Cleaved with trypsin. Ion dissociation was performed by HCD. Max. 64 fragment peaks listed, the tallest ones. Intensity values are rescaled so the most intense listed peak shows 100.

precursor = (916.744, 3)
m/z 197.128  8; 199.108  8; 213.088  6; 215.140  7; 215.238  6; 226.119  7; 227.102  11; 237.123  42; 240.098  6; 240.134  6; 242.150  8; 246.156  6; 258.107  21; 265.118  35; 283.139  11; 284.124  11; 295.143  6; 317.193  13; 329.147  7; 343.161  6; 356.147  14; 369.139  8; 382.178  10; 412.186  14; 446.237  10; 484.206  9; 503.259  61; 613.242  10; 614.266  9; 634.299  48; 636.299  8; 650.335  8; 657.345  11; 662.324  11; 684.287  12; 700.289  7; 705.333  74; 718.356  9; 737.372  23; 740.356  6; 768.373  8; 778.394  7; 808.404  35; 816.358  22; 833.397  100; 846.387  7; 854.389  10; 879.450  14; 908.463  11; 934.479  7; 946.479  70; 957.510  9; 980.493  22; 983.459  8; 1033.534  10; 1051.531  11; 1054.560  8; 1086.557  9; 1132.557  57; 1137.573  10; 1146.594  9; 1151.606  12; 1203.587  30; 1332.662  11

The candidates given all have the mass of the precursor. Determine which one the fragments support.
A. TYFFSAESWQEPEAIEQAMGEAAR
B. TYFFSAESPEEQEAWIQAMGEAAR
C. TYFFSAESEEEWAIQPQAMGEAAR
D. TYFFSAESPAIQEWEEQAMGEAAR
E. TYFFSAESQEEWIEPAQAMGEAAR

(B)
Matched b and y fragment ions: 9 for A, 12 for B, 9 for C, 9 for D and 9 for E.

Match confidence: 99%
Labelled peaks:
ion	m/z
internal PE-CO	199.11
internal PE	227.10
a(2)	237.12
internal EQ-H2O	240.10
internal IQ	242.15
y(2)	246.16
internal EQ	258.11
b(2)	265.12
internal FF	295.14
y(3)	317.19
internal QEA	329.15
internal PEE	356.15
internal FFS	382.18
b(3)	412.19
y(4)	446.24
internal PEEQ	484.21
y(5)	503.26
internal PEEQE	613.24
y(6)	634.30
internal PEEQEA	684.29
y(7)	705.33
y(8)-NH3	816.36
y(8)	833.40
y(9)	946.48
y(10)	1132.56
y(11)	1203.59